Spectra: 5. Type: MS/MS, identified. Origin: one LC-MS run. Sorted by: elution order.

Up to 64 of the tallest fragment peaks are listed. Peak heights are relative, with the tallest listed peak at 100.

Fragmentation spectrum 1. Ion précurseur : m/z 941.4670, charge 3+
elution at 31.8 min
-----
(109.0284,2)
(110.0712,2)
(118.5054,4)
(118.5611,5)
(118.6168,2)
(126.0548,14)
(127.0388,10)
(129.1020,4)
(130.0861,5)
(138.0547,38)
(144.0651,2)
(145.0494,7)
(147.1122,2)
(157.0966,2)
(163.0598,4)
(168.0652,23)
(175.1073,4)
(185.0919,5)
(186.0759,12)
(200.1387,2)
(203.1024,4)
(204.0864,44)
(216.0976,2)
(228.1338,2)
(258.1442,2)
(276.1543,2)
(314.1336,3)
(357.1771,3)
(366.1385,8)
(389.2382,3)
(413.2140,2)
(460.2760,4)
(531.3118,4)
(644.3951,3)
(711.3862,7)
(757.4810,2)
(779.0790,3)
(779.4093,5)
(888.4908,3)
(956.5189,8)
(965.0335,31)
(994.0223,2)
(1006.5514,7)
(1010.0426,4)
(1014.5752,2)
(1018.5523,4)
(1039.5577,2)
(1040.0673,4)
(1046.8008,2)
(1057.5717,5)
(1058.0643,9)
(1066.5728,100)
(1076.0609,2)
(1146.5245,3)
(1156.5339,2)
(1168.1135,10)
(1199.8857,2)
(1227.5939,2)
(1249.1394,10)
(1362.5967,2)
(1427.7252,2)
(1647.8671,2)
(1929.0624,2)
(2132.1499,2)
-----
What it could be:
- NLEKN(+892.32)STKQEILAALEK isolated at M+1 - probable, 90%
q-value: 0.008
Protein match: Prosaposin (PSAP, P07602)
Peak labels:
-----
(109.0284,2) "none"
(110.0712,2) "none"
(118.5054,4) "none"
(118.5611,5) "none"
(118.6168,2) "none"
(126.0548,14) "none"
(127.0388,10) "none"
(129.1020,4) "y1-H2O"
(130.0861,5) "y1-NH3"
(138.0547,38) "HexNAc fragment oxonium"
(144.0651,2) "HexNAc fragment oxonium"
(145.0494,7) "none"
(147.1122,2) "y1"
(157.0966,2) "none"
(163.0598,4) "none"
(168.0652,23) "HexNAc-2H2O oxonium"
(175.1073,4) "none"
(185.0919,5) "none"
(186.0759,12) "HexNAc-H2O oxonium"
(200.1387,2) "a2"
(203.1024,4) "none"
(204.0864,44) "HexNAc oxonium"
(216.0976,2) "none"
(228.1338,2) "b2"
(258.1442,2) "y2-H2O"
(276.1543,2) "y2"
(314.1336,3) "none"
(357.1771,3) "b3"
(366.1385,8) "HexHexNAc oxonium"
(389.2382,3) "y3"
(413.2140,2) "none"
(460.2760,4) "y4"
(531.3118,4) "y5"
(644.3951,3) "y6"
(711.3862,7) "Y1^3+"
(757.4810,2) "y7"
(779.0790,3) "Y2^3+"
(779.4093,5) "Y2^3+ isotope"
(888.4908,3) "none"
(956.5189,8) "none"
(965.0335,31) "Y0^2+"
(994.0223,2) "none"
(1006.5514,7) "none"
(1010.0426,4) "none"
(1014.5752,2) "y9"
(1018.5523,4) "none"
(1039.5577,2) "none"
(1040.0673,4) "none"
(1046.8008,2) "none"
(1057.5717,5) "none"
(1058.0643,9) "none"
(1066.5728,100) "Y1^2+"
(1076.0609,2) "none"
(1146.5245,3) "none"
(1156.5339,2) "none"
(1168.1135,10) "Y2^2+"
(1199.8857,2) "none"
(1227.5939,2) "none"
(1249.1394,10) "Y3^2+"
(1362.5967,2) "none"
(1427.7252,2) "none"
(1647.8671,2) "none"
(1929.0624,2) "Y0"
(2132.1499,2) "Y1"
-----

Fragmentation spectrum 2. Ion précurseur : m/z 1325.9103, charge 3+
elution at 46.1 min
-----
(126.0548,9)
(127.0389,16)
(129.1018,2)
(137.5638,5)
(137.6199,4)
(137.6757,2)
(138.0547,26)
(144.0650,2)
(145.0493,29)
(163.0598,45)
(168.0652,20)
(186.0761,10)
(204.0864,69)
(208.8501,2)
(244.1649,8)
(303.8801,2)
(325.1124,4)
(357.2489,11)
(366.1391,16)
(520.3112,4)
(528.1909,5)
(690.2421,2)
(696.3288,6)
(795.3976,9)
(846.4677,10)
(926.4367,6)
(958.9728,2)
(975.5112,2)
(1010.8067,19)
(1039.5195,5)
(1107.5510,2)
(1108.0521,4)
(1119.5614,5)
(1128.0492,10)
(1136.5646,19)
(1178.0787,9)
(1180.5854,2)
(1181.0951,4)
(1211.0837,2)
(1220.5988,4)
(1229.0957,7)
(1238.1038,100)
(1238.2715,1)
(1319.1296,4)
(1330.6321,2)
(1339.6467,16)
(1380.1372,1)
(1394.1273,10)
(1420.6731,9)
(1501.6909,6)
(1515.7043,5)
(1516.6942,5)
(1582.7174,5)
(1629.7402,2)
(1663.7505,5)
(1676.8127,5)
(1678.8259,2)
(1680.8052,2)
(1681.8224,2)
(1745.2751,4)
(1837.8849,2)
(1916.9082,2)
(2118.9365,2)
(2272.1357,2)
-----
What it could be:
- DSSGVIHVMLN(+1702.58)GSEPTGAYPIK isolated at M+1 - probable, 90%
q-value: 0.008
Protein match: ADP-ribosyl cyclase/cyclic ADP-ribose hydrolase 2 (BST1, Q10588)
Peak labels:
-----
(126.0548,9) "none"
(127.0389,16) "none"
(129.1018,2) "y1-H2O"
(137.5638,5) "none"
(137.6199,4) "none"
(137.6757,2) "none"
(138.0547,26) "HexNAc fragment oxonium"
(144.0650,2) "HexNAc fragment oxonium"
(145.0493,29) "none"
(163.0598,45) "none"
(168.0652,20) "HexNAc-2H2O oxonium"
(186.0761,10) "HexNAc-H2O oxonium"
(204.0864,69) "HexNAc oxonium"
(208.8501,2) "none"
(244.1649,8) "none"
(303.8801,2) "none"
(325.1124,4) "none"
(357.2489,11) "y3"
(366.1391,16) "HexHexNAc oxonium"
(520.3112,4) "y4"
(528.1909,5) "Hex2HexNAc oxonium"
(690.2421,2) "none"
(696.3288,6) "b7"
(795.3976,9) "b8"
(846.4677,10) "y8"
(926.4367,6) "b9"
(958.9728,2) "none"
(975.5112,2) "y9"
(1010.8067,19) "none"
(1039.5195,5) "b10"
(1107.5510,2) "none"
(1108.0521,4) "none"
(1119.5614,5) "y11"
(1128.0492,10) "none"
(1136.5646,19) "Y0^2+"
(1178.0787,9) "none"
(1180.5854,2) "none"
(1181.0951,4) "none"
(1211.0837,2) "none"
(1220.5988,4) "none"
(1229.0957,7) "none"
(1238.1038,100) "Y1^2+"
(1238.2715,1) "none"
(1319.1296,4) "none"
(1330.6321,2) "none"
(1339.6467,16) "Y2^2+"
(1380.1372,1) "none"
(1394.1273,10) "none"
(1420.6731,9) "Y3^2+"
(1501.6909,6) "Y4^2+"
(1515.7043,5) "none"
(1516.6942,5) "none"
(1582.7174,5) "Y5^2+"
(1629.7402,2) "none"
(1663.7505,5) "none"
(1676.8127,5) "none"
(1678.8259,2) "none"
(1680.8052,2) "none"
(1681.8224,2) "none"
(1745.2751,4) "none"
(1837.8849,2) "none"
(1916.9082,2) "none"
(2118.9365,2) "none"
(2272.1357,2) "Y0"
-----

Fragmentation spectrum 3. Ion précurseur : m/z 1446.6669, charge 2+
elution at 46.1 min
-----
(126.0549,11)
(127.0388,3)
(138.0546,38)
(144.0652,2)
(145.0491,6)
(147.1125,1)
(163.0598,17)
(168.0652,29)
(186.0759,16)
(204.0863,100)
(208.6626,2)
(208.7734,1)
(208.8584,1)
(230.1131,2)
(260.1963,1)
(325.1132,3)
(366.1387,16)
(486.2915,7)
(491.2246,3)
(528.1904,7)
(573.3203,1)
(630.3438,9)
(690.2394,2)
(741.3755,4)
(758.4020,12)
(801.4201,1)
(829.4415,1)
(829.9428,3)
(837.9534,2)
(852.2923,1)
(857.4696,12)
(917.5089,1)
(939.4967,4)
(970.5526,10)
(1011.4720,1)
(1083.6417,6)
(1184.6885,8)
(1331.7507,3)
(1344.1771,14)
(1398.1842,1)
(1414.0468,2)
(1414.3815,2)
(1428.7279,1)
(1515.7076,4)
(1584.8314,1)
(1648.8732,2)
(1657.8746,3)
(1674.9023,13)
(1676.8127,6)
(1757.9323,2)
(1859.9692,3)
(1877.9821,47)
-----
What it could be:
- TQN(+1216.42)FTLLVQGSPELK isolated at M+1 - probable, 90%
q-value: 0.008
Protein match: Basal cell adhesion molecule (BCAM, P50895)
Peak labels:
-----
(126.0549,11) "none"
(127.0388,3) "none"
(138.0546,38) "HexNAc fragment oxonium"
(144.0652,2) "HexNAc fragment oxonium"
(145.0491,6) "none"
(147.1125,1) "y1"
(163.0598,17) "none"
(168.0652,29) "HexNAc-2H2O oxonium"
(186.0759,16) "HexNAc-H2O oxonium"
(204.0863,100) "HexNAc oxonium"
(208.6626,2) "none"
(208.7734,1) "none"
(208.8584,1) "none"
(230.1131,2) "b2"
(260.1963,1) "y2"
(325.1132,3) "none"
(366.1387,16) "HexHexNAc oxonium"
(486.2915,7) "y4"
(491.2246,3) "b4"
(528.1904,7) "Hex2HexNAc oxonium"
(573.3203,1) "y5"
(630.3438,9) "y6"
(690.2394,2) "none"
(741.3755,4) "y7-NH3"
(758.4020,12) "y7"
(801.4201,1) "b7-NH3"
(829.4415,1) "none"
(829.9428,3) "none"
(837.9534,2) "Y0^2+"
(852.2923,1) "none"
(857.4696,12) "y8"
(917.5089,1) "b8"
(939.4967,4) "Y1^2+"
(970.5526,10) "y9"
(1011.4720,1) "none"
(1083.6417,6) "y10"
(1184.6885,8) "y11"
(1331.7507,3) "y12"
(1344.1771,14) "none"
(1398.1842,1) "none"
(1414.0468,2) "none"
(1414.3815,2) "none"
(1428.7279,1) "none"
(1515.7076,4) "none"
(1584.8314,1) "none"
(1648.8732,2) "none"
(1657.8746,3) "none"
(1674.9023,13) "Y0"
(1676.8127,6) "none"
(1757.9323,2) "none"
(1859.9692,3) "none"
(1877.9821,47) "Y1"
-----

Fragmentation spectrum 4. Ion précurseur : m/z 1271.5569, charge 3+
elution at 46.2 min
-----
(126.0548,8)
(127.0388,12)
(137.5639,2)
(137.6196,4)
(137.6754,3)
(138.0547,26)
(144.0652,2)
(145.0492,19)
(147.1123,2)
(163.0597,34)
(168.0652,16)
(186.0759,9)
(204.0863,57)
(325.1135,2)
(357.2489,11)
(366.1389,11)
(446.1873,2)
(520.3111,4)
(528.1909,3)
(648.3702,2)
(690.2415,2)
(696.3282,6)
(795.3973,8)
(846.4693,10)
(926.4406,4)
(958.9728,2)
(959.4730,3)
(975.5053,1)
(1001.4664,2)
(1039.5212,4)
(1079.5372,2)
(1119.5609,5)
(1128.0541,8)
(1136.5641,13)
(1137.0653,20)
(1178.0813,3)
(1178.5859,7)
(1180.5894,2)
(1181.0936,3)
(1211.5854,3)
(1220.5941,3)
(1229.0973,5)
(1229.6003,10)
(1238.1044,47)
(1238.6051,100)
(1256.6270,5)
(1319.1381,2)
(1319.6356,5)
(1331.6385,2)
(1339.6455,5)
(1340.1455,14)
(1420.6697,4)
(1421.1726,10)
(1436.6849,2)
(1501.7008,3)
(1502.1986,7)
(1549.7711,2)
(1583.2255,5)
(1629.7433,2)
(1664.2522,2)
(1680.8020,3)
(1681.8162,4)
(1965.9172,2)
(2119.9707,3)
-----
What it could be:
- DSSGVIHVMLN(+1540.53)GSEPTGAYPIK - probable, 90%
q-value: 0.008
Protein match: ADP-ribosyl cyclase/cyclic ADP-ribose hydrolase 2 (BST1, Q10588)
Peak labels:
-----
(126.0548,8) "none"
(127.0388,12) "none"
(137.5639,2) "none"
(137.6196,4) "none"
(137.6754,3) "none"
(138.0547,26) "HexNAc fragment oxonium"
(144.0652,2) "HexNAc fragment oxonium"
(145.0492,19) "none"
(147.1123,2) "y1"
(163.0597,34) "none"
(168.0652,16) "HexNAc-2H2O oxonium"
(186.0759,9) "HexNAc-H2O oxonium"
(204.0863,57) "HexNAc oxonium"
(325.1135,2) "none"
(357.2489,11) "y3"
(366.1389,11) "HexHexNAc oxonium"
(446.1873,2) "b5"
(520.3111,4) "y4"
(528.1909,3) "Hex2HexNAc oxonium"
(648.3702,2) "y6"
(690.2415,2) "none"
(696.3282,6) "b7"
(795.3973,8) "b8"
(846.4693,10) "y8"
(926.4406,4) "b9"
(958.9728,2) "none"
(959.4730,3) "none"
(975.5053,1) "y9"
(1001.4664,2) "Y4^3+"
(1039.5212,4) "b10"
(1079.5372,2) "none"
(1119.5609,5) "y11"
(1128.0541,8) "none"
(1136.5641,13) "Y0^2+"
(1137.0653,20) "Y0^2+ isotope"
(1178.0813,3) "none"
(1178.5859,7) "none"
(1180.5894,2) "none"
(1181.0936,3) "none"
(1211.5854,3) "none"
(1220.5941,3) "none"
(1229.0973,5) "none"
(1229.6003,10) "none"
(1238.1044,47) "Y1^2+"
(1238.6051,100) "Y1^2+ isotope"
(1256.6270,5) "none"
(1319.1381,2) "none"
(1319.6356,5) "none"
(1331.6385,2) "none"
(1339.6455,5) "Y2^2+"
(1340.1455,14) "Y2^2+ isotope"
(1420.6697,4) "Y3^2+"
(1421.1726,10) "Y3^2+ isotope"
(1436.6849,2) "none"
(1501.7008,3) "Y4^2+"
(1502.1986,7) "Y4^2+ isotope"
(1549.7711,2) "none"
(1583.2255,5) "none"
(1629.7433,2) "none"
(1664.2522,2) "none"
(1680.8020,3) "none"
(1681.8162,4) "none"
(1965.9172,2) "none"
(2119.9707,3) "none"
-----

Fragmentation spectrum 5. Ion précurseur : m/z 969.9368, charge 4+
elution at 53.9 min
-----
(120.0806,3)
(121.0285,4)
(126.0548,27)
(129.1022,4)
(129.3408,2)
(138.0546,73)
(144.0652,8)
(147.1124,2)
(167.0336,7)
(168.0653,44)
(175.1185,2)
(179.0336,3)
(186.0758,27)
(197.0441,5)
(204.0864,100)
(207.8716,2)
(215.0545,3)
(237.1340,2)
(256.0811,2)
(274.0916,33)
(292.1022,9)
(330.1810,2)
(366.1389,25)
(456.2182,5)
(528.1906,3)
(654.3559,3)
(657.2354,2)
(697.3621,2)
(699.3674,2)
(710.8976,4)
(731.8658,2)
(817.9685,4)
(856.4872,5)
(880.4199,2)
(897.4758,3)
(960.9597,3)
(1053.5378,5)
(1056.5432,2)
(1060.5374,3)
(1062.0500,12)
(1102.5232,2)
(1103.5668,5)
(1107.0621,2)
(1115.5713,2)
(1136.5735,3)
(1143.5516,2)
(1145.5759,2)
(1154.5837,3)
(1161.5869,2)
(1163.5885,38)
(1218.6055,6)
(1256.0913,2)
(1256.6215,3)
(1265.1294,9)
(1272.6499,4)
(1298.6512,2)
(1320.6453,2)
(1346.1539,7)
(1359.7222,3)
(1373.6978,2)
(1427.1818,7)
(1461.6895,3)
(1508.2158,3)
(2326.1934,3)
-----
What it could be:
- VDKDLQSLEDILHQVEN(+1751.62)K isolated at M+2 - probable, 90%
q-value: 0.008
Protein match: Fibrinogen gamma chain (FGG, P02679)
Peak labels:
-----
(120.0806,3) "none"
(121.0285,4) "none"
(126.0548,27) "none"
(129.1022,4) "y1-H2O"
(129.3408,2) "none"
(138.0546,73) "HexNAc fragment oxonium"
(144.0652,8) "HexNAc fragment oxonium"
(147.1124,2) "y1"
(167.0336,7) "none"
(168.0653,44) "HexNAc-2H2O oxonium"
(175.1185,2) "none"
(179.0336,3) "none"
(186.0758,27) "HexNAc-H2O oxonium"
(197.0441,5) "none"
(204.0864,100) "HexNAc oxonium"
(207.8716,2) "none"
(215.0545,3) "none"
(237.1340,2) "none"
(256.0811,2) "none"
(274.0916,33) "NeuAc-H2O oxonium"
(292.1022,9) "NeuAc oxonium"
(330.1810,2) "none"
(366.1389,25) "HexHexNAc oxonium"
(456.2182,5) "none"
(528.1906,3) "Hex2HexNAc oxonium"
(654.3559,3) "none"
(657.2354,2) "HexHexNAcNeuAc oxonium"
(697.3621,2) "none"
(699.3674,2) "b6"
(710.8976,4) "none"
(731.8658,2) "none"
(817.9685,4) "none"
(856.4872,5) "none"
(880.4199,2) "none"
(897.4758,3) "none"
(960.9597,3) "none"
(1053.5378,5) "none"
(1056.5432,2) "none"
(1060.5374,3) "none"
(1062.0500,12) "Y0^2+"
(1102.5232,2) "none"
(1103.5668,5) "none"
(1107.0621,2) "none"
(1115.5713,2) "none"
(1136.5735,3) "none"
(1143.5516,2) "b10"
(1145.5759,2) "none"
(1154.5837,3) "none"
(1161.5869,2) "none"
(1163.5885,38) "Y1^2+"
(1218.6055,6) "none"
(1256.0913,2) "none"
(1256.6215,3) "b11"
(1265.1294,9) "Y2^2+"
(1272.6499,4) "none"
(1298.6512,2) "none"
(1320.6453,2) "none"
(1346.1539,7) "Y3^2+"
(1359.7222,3) "none"
(1373.6978,2) "none"
(1427.1818,7) "Y4^2+"
(1461.6895,3) "none"
(1508.2158,3) "Y5^2+"
(2326.1934,3) "Y1"
-----

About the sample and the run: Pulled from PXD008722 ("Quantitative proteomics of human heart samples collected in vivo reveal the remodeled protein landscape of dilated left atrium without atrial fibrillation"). The material is from Homo sapiens. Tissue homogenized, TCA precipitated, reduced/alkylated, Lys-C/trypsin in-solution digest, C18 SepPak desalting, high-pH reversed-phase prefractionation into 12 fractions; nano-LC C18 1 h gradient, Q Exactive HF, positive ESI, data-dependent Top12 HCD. The sample: material: right atrium biopsy; clinical group: mitral valve regurgitation; fraction: 8. Proteolytic enzyme: trypsin. Ions fragmented via HCD.